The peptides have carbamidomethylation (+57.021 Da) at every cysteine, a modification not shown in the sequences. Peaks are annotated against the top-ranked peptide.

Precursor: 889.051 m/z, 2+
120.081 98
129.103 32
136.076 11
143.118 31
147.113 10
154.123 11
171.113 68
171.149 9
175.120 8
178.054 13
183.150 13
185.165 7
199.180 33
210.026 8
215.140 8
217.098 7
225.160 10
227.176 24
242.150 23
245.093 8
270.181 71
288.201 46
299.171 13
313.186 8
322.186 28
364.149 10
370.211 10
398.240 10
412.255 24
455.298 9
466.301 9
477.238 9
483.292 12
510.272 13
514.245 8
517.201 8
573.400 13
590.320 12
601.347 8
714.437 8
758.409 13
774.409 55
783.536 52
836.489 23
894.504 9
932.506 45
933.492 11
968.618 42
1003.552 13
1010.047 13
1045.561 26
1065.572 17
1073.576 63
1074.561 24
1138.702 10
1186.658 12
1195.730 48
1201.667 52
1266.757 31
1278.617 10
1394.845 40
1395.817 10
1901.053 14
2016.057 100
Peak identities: 270.18: b_3, 171.11: b_2, 783.54: y_7, 1195.73: y_12, 968.62: y_9, 1394.85: y_15, 129.10: y_1-H2O, 143.12: a_2, 1266.76: y_13, 242.15: internal-LGA, 299.17: internal-IGQ, 573.40: y_5, 1138.70: y_11, 147.11: y_1, 313.19: internal-LGAA
Proposed peptide: VAVLGAAGGIGQPLSLLIK [0.99]
Theoretical neutral mass: 1776.0873 Da
Bond coverage: 10 of 18
Observed mass: 1776.087 Da
Order taken from the database: V1-A2, G5-A6, G9-I10, G11-Q12, P13-L14, S15-I18

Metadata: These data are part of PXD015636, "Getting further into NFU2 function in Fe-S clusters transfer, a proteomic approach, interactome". The biological source of the sample is Arabidopsis thaliana. Sample conditions: material: aerial tissues of seedlings; time: 2 weeks old; extract: anti-GFP co-immunoprecipitation after formaldehyde crosslinking. Digestion enzyme: trypsin. Mass spectrometer used: Q Exactive. Fragment m/z values are singly charged equivalents where a charge could be assigned, and as recorded otherwise.